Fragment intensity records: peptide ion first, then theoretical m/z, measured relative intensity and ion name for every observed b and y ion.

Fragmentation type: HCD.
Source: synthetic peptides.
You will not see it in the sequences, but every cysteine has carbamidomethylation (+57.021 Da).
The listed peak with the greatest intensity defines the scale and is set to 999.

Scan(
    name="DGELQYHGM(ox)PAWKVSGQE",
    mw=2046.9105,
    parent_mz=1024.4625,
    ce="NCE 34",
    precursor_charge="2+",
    ms2=[(148.060, 47, "y1"), (173.056, 124, "b2"), (276.119, 91, "y2"), (302.098, 999, "b3"), (333.140, 60, "y3"), (415.182, 348, "b4"), (420.173, 91, "y4"), (519.241, 129, "y5"), (543.241, 185, "b5"), (608.259, 85, "b11++"), (647.336, 425, "y6"), (671.814, 101, "y12++"), (706.304, 165, "b6"), (814.880, 98, "b14++"), (833.415, 231, "y7"), (843.363, 328, "b7"), (900.385, 401, "b8"), (1001.505, 339, "y9"), (1047.420, 404, "b9"), (1205.562, 70, "y11"), (1215.510, 223, "b11"), (1401.589, 100, "b12")]
)

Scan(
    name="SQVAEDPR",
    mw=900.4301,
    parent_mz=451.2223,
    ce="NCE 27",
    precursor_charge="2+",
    ms2=[(175.119, 64, "y1"), (216.098, 668, "b2"), (272.172, 999, "y2"), (315.166, 161, "b3"), (386.203, 60, "b4"), (387.199, 16, "y3"), (515.246, 19, "b5"), (516.241, 59, "y4"), (587.278, 389, "y5"), (686.347, 631, "y6")]
)

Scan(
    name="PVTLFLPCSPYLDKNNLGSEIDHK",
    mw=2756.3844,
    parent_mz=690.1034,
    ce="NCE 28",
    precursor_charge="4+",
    ms2=[(147.113, 52, "y1"), (197.128, 230, "b2"), (284.172, 539, "y2"), (298.176, 251, "b3"), (364.682, 28, "y6++"), (393.193, 36, "y7++"), (399.199, 84, "y3"), (411.260, 264, "b4"), (449.735, 27, "y8++"), (512.283, 72, "y4"), (558.329, 686, "b5"), (563.778, 21, "y10++"), (581.628, 399, "y15+++"), (610.639, 74, "y16+++"), (627.826, 85, "y11++"), (641.325, 60, "y5"), (671.413, 879, "b6"), (685.339, 148, "y12++"), (696.334, 630, "y18+++"), (728.357, 128, "y6"), (734.028, 67, "y19+++"), (741.881, 232, "y13++"), (768.465, 28, "b7"), (785.379, 521, "y7"), (823.413, 189, "y14++"), (854.428, 37, "y22+++"), (871.939, 999, "y15++"), (873.450, 143, "b15++"), (898.463, 85, "y8"), (915.455, 410, "y16++"), (928.496, 88, "b8"), (930.472, 71, "b16++"), (995.470, 138, "y17++"), (1012.506, 38, "y9"), (1015.524, 62, "b18++"), (1015.528, 62, "b9"), (1043.997, 352, "y18++"), (1100.539, 28, "y19++"), (1126.549, 79, "y10"), (1174.073, 30, "y20++"), (1254.644, 39, "y11"), (1369.671, 41, "y12"), (1482.755, 13, "y13")]
)

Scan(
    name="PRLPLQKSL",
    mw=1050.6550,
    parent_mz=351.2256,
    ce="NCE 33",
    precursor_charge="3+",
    ms2=[(127.584, 15, "b2++"), (132.102, 53, "y1"), (184.126, 98, "b3++"), (219.134, 64, "y2"), (232.653, 68, "b4++"), (254.161, 789, "b2"), (289.195, 9, "b5++"), (343.216, 13, "y6++"), (347.229, 132, "y3"), (353.224, 13, "b6++"), (367.245, 999, "b3"), (460.787, 18, "b8++"), (464.298, 21, "b4"), (475.287, 51, "y4"), (577.382, 113, "b5"), (588.372, 35, "y5"), (685.424, 5, "y6"), (705.441, 59, "b6")]
)

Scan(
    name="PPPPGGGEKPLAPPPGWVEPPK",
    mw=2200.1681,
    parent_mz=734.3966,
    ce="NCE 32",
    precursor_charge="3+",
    ms2=[(147.113, 129, "y1"), (195.113, 286, "b2"), (244.166, 308, "y2"), (341.218, 999, "y3"), (409.214, 48, "b9++"), (455.245, 113, "y8++"), (457.740, 107, "b10++"), (470.261, 55, "y4"), (503.771, 648, "y9++"), (514.282, 76, "b11++"), (549.801, 265, "b12++"), (552.298, 955, "y10++"), (569.329, 46, "y5"), (598.327, 67, "b13++"), (689.325, 163, "b8"), (812.430, 63, "y7"), (817.420, 314, "b9"), (866.464, 65, "b18++"), (909.483, 370, "y8"), (914.473, 75, "b10"), (930.986, 77, "b19++"), (955.512, 65, "y19++"), (1004.039, 229, "y20++"), (1006.536, 559, "y9"), (1052.565, 55, "y21++"), (1098.594, 539, "b12"), (1103.588, 838, "y10"), (1174.625, 87, "y11")]
)

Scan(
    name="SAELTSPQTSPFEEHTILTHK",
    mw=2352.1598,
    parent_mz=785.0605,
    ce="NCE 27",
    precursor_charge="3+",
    ms2=[(147.113, 27, "y1"), (159.076, 153, "b2"), (284.172, 44, "y2"), (288.119, 381, "b3"), (385.219, 35, "y3"), (401.203, 120, "b4"), (425.251, 15, "y7++"), (498.303, 48, "y4"), (502.251, 89, "b5"), (676.354, 66, "y11++"), (712.435, 28, "y6"), (719.870, 87, "y12++"), (770.394, 74, "y13++"), (834.423, 25, "y14++"), (849.494, 20, "y7"), (882.949, 999, "y15++"), (926.465, 444, "y16++"), (976.989, 421, "y17++"), (978.537, 26, "y8"), (1033.531, 141, "y18++"), (1098.053, 24, "y19++"), (1099.527, 19, "b11"), (1351.700, 135, "y11"), (1438.733, 50, "y12"), (1539.780, 37, "y13")]
)

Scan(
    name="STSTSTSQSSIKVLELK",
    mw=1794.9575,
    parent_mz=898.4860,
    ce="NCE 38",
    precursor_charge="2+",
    ms2=[(147.113, 999, "y1"), (189.087, 973, "b2"), (260.197, 804, "y2"), (389.239, 120, "y3"), (502.324, 375, "y4"), (601.392, 409, "y5"), (729.487, 409, "y6"), (929.603, 129, "y8"), (1016.635, 402, "y9"), (1231.726, 278, "y11"), (1332.773, 94, "y12"), (1419.805, 103, "y13")]
)